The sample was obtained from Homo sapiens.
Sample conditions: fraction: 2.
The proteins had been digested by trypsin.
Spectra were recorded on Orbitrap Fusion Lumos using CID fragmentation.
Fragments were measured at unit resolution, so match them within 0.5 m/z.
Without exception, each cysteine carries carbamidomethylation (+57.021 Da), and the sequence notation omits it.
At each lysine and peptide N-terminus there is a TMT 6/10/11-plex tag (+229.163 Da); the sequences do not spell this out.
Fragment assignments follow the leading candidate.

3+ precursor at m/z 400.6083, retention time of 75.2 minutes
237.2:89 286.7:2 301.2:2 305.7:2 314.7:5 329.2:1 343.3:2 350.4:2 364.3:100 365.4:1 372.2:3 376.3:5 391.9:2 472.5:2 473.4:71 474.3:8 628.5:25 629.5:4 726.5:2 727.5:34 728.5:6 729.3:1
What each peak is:
| m/z | ion |
|---|---|
| 376.3 | y1 +K |
| 473.4 | y2 +P |
| 237.2 | y2²⁺ |
| 286.7 | y3²⁺ +V |
| 343.3 | b1 +I |
| 628.5 | b4 +ITA |
| 314.7 | b4²⁺ |
| 727.5 | b5 +V |
| 364.3 | b5²⁺ |
| 305.7 | b4-H2O²⁺ |
| 474.3 | y2 M+1 |
| 629.5 | b4 M+1 |
| 728.5 | b5 M+1 |
Best match: IITAVPK - very high, 99%
Modified residues: only the fixed ones; Chemical formula: C51[13C]8H104N10[15N]2O13; Error: -2.0 ppm; Cleavages seen: 4 of 6; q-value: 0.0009; Protein's organism: Homo sapiens; Stretches of unproven order: I2-A4